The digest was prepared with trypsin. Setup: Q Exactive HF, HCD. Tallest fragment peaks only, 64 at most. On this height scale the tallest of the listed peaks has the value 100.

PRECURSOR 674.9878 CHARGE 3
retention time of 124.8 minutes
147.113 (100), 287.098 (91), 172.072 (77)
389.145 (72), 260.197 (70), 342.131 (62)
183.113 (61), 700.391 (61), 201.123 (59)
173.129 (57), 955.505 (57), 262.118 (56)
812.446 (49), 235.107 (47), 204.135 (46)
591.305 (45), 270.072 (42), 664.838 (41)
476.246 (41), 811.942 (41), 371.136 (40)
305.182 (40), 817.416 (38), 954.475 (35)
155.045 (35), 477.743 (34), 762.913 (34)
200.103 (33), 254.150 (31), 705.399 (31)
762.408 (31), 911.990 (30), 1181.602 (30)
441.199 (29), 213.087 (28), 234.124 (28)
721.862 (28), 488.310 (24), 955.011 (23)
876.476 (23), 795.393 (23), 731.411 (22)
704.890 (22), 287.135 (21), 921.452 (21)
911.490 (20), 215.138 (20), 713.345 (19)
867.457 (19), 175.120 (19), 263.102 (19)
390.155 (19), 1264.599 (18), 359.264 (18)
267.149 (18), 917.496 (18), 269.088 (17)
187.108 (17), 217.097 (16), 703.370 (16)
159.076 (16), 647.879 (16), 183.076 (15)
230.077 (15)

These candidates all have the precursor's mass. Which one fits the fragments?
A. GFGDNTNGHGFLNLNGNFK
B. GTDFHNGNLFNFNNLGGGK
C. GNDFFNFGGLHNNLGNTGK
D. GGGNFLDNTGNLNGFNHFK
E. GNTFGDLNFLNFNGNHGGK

C, that is, GNDFFNFGGLHNNLGNTGK.

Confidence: high
Interpreted peaks: 147.113 y1 | 287.098 b3 | 172.072 b2 | 262.118 int. FGG | 204.135 y2 | 591.305 y12²⁺ | 270.072 b3-NH3 | 664.838 y13²⁺ | 476.246 y5 | 305.182 y3 | 817.416 y8 | 954.475 y9 | 155.045 b2-NH3 | 477.743 y9²⁺ | 1181.602 y12 | 721.862 y14²⁺ | 795.393 y15²⁺ | 713.345 y14-NH3²⁺ | 269.088 b3-H2O | 187.108 y2-NH3 | 703.370 y7